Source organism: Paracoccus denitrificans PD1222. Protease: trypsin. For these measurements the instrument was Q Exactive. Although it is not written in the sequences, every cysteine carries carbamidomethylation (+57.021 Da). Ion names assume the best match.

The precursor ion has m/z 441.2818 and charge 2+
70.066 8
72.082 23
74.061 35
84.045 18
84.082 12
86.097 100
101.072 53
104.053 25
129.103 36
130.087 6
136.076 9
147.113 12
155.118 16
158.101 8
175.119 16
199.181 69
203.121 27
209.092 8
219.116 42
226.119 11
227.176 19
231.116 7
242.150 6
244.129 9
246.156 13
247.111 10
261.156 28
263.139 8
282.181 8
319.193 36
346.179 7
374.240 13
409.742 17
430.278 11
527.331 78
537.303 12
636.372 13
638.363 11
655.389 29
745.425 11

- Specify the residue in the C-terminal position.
  R = arginine.

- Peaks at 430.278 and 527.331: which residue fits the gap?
  Gap 97.053: proline (P), residue mass 97.053.

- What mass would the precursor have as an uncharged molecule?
  Subtract 1.00728 from the m/z and multiply the result by 2: 880.549 Da.

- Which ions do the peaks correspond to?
  70.07 (imm. P); 84.05 (imm. Q-NH3); 86.10 (imm. L/I); 101.07 (imm. Q); 175.12 (y1); 199.18 (a2); 226.12 (int(QP)); 227.18 (b2); 242.15 (int(IQ)); 246.16 (y2); 282.18 (int(PAL)); 430.28 (y4); 527.33 (y5); 638.36 (y6-NH3); 655.39 (y6)

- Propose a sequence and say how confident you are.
  LIQPALAR (very strong)

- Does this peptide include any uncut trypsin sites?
  No missed cleavages.

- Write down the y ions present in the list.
  y1, y2, y4, y5 and y6.